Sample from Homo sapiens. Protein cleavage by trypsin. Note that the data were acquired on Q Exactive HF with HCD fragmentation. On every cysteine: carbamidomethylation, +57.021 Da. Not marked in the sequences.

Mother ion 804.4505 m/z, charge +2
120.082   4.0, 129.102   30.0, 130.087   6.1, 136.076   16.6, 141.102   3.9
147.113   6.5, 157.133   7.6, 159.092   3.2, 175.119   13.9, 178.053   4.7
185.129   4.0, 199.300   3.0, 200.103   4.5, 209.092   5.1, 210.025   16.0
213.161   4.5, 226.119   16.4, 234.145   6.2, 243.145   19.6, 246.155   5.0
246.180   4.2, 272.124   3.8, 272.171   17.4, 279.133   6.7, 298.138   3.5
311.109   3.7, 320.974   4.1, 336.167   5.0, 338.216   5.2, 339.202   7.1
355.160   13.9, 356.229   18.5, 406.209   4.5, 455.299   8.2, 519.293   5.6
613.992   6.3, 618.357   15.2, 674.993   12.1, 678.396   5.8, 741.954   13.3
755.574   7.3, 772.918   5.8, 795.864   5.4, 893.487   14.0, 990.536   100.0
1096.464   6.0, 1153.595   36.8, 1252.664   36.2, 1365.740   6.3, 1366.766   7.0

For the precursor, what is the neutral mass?
Taking the proton mass 1.00728 off the m/z and then multiplying by 2 gives 1606.886 Da.

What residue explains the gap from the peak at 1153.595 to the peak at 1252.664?
They sit 99.069 apart, and that matches valine (V) (residue mass 99.068).

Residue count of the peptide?
Length: 14 residues.

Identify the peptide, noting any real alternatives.
NKIVYPPQLPGEPR [0.99]

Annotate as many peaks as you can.
Y immonium 136.076 | y1+ 175.119 | internal-IV 213.161 | b2-NH3+ 226.119 | b2+ 243.145 | y2+ 272.171 | b3-H2O+ 338.216 | b3-NH3+ 339.202 | b3+ 356.229 | b4+ 455.299 | b5+ 618.357 | y8+ 893.487 | y9+ 990.536 | y10+ 1153.595 | y11+ 1252.664 | y12+ 1365.740

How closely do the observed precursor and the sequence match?
Since the calculated m/z is 804.4488, the error works out to +2.1 ppm.

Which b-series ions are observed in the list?
b2, b3, b4 and b5.

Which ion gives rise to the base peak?
m/z 990.536, ion y9+, the last 9 residues (PPQLPGEPR), charge 1+.

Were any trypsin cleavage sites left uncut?
n = 1; after K2.